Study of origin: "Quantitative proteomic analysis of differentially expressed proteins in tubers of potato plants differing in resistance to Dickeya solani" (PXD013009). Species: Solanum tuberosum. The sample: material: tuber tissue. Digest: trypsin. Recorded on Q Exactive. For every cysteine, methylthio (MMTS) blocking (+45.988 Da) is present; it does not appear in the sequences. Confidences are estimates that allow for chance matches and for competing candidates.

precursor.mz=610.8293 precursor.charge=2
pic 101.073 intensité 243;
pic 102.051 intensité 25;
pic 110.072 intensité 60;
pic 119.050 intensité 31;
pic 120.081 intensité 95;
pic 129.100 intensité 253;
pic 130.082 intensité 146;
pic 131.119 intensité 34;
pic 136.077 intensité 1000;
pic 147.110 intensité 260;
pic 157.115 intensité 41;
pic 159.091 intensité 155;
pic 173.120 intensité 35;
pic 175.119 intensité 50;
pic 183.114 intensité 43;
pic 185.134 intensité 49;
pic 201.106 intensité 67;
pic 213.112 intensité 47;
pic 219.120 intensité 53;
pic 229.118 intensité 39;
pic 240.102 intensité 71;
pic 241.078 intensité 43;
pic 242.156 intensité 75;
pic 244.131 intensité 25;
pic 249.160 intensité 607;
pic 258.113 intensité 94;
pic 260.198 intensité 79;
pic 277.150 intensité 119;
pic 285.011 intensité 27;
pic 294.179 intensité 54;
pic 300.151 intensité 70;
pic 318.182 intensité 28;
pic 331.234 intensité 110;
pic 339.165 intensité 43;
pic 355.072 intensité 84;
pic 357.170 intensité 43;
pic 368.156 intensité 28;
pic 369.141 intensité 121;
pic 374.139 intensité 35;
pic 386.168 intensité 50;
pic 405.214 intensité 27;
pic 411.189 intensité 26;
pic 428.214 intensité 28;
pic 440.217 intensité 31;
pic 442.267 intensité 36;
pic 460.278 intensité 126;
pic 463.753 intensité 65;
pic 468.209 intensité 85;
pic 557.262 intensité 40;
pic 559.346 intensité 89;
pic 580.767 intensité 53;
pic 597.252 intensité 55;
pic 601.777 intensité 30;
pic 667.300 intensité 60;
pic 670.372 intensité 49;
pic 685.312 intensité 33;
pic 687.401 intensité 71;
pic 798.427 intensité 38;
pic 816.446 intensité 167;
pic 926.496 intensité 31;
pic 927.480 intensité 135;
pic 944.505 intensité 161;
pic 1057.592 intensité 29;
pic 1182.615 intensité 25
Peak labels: 260.198: y2 +IK | 331.234: y3 +A | 460.278: y4 +E | 559.346: y5 +V | 687.401: y6 +Q | 816.446: y7 +E | 944.505: y8 +Q | 1057.592: y9 +L | 405.214: b3 +YLQ | 442.267: y4-H2O | 670.372: y6-NH3 | 926.496: y8-H2O | 927.480: y8-NH3 | 463.753: y8-H2O(2+) | 249.160: a2 | 229.118: int VE | 368.156: int QEQ-H2O | 386.168: int QEQ | 428.214: int QVEA | 136.077: immonium Y
Interpretation: YLQEQVEAIK
Estimated probability: 0.99
PTMs: none; Elemental formula: C55H89N13O18; Precursor mass error: -0.7 ppm; Share of listed intensity explained: 49%; Precursor neutral mass: 1219.644 Da